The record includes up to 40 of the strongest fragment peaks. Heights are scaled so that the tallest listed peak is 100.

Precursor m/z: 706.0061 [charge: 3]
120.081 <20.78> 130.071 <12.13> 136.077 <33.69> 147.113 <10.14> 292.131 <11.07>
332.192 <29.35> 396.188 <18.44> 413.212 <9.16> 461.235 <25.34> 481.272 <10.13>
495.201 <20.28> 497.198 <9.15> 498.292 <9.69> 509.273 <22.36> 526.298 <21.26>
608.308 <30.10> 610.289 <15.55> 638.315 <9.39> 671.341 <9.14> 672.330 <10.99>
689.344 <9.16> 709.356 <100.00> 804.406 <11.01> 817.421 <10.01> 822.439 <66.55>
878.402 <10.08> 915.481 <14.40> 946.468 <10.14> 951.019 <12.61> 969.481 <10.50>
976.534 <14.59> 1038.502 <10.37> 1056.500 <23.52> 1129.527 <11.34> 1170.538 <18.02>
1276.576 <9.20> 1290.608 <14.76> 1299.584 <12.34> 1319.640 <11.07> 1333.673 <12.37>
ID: AGLGNLYQENSM(ox)LTFEGQK (0.99)
Mods: oxidation on M12; Molecular formula: C91H142N24O32S; Calculated monoisotopic mass: 2114.9943 Da; Taxon: Cucumis melo; Neutral mass: 2114.996 Da
Identified fragments:
immonium F	120.08
immonium Y	136.08
y1	147.11
YQ internal	292.13
y3	332.19
b5-NH3	396.19
b5	413.21
y4	461.24
b6-NH3	509.27
b6	526.30
y5	608.31
b7-H2O	671.34
b7-NH3	672.33
y6	709.36
b8	817.42
y7	822.44
b9	946.47
y8	969.48
y9-H2O	1038.50
y9	1056.50
b11-H2O	1129.53
y10	1170.54
b12-H2O	1276.58
y11	1299.58

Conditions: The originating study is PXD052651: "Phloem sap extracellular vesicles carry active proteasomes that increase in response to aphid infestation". The biological source of the sample is Cucumis melo var. momordica. Sample details: material: phloem sap extracellular vesicles. Digestion: trypsin. The instrument was TripleTOF 5600.